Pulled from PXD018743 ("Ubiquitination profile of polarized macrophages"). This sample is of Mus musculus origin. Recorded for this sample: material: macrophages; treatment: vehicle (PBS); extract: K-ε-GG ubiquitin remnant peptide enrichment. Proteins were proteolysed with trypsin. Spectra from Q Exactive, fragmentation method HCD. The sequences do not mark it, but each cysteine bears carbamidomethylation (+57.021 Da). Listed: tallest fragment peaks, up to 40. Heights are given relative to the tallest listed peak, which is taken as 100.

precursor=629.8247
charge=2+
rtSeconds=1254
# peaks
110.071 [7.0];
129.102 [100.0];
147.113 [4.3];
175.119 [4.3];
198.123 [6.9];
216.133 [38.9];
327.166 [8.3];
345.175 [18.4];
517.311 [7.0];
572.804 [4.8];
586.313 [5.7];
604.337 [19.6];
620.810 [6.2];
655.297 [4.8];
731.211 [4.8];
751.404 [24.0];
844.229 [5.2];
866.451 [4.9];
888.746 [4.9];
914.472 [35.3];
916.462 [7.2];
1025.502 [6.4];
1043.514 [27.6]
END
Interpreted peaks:
129.102 → y1-H2O
216.133 → b2
914.472 → y6
1043.514 → y7
751.404 → y5
604.337 → y4
345.175 → b3
327.166 → b3-H2O
517.311 → y3
198.123 → b2-H2O
1025.502 → y7-H2O
620.810 → prec-H2O++
586.313 → y8++
655.297 → b5
147.113 → y1
Candidate peptides:
- SKEYFSK(+114.04)QK (secure)
Mods: a diglycine remnant of ubiquitin on K7; Molecular formula: C56H87N15O18; Calculated mass: 1257.6354 Da; Precursor error: -0.4 ppm; Intensity explained: 88%; Backbone bonds with an ion: 7 of 8; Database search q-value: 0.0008; Source protein: Peroxiredoxin-1 (Prdx1, P35700); Organism: Mus musculus; Observed mass: 1257.635 Da